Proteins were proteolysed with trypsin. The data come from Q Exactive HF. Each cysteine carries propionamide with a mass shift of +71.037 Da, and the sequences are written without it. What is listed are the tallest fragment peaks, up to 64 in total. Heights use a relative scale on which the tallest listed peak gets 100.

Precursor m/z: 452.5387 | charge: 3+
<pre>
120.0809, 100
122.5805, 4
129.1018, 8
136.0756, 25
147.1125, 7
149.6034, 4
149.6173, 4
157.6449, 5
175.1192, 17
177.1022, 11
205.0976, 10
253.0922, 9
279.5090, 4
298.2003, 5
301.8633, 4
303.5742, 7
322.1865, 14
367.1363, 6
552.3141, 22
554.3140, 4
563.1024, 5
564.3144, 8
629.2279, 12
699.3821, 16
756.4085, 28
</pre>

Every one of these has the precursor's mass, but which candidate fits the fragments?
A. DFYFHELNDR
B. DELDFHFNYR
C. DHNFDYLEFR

C
In terms of matched b and y ions, the counts are 1 for A, 1 for B and 6 for C.

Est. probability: 99%
Peak identities: Imm-F 120.08, Imm-Y 136.08, y1 175.12, y2 322.19, b5 629.23, b2 253.09, y4 564.31, b3 367.14